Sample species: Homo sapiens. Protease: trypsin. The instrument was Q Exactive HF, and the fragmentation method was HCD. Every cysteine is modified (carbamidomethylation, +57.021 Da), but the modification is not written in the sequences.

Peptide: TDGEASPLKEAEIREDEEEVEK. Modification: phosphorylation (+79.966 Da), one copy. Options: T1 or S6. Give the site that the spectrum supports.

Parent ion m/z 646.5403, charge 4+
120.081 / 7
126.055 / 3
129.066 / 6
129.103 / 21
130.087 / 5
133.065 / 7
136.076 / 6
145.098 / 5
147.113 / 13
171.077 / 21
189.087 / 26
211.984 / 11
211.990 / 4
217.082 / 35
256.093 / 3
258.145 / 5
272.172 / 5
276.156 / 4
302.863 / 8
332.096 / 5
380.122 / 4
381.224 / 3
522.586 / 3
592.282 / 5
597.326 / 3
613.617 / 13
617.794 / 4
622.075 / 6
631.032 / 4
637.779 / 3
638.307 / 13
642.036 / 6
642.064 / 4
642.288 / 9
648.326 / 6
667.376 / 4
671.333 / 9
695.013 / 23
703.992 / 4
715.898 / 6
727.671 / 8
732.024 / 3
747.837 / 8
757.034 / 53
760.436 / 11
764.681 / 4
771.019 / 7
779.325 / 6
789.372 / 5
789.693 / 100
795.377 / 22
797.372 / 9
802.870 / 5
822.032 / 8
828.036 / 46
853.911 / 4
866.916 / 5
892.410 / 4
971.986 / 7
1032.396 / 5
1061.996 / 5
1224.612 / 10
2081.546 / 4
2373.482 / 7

Supporting ion data: b2 at 217.082, y20+++ at 789.693 and y21+++ at 828.036. Fit: S6, not T1. The modification sits at S6, so the peptide is TDGEAS[Phospho]PLKEAEIREDEEEVEK.

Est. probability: 0.99
Ion assignments:
| m/z | ion |
|---|---|
| 129.103 | y1-H2O |
| 130.087 | y1-NH3 |
| 147.113 | y1 |
| 189.087 | a2 |
| 217.082 | b2 |
| 256.093 | b3-H2O |
| 258.145 | y2-H2O |
| 276.156 | y2 |
| 638.307 | y10++ |
| 642.036 | precursor-H2O++++ |
| 642.288 | precursor-NH3++++ |
| 648.326 | y16+++ |
| 703.992 | y17+++ |
| 727.671 | y18+++ |
| 789.372 | b14++ |
| 789.693 | y20+++ |
| 802.870 | y13++ |
| 828.036 | y21+++ |
| 866.916 | y14++ |
| 971.986 | y16++ |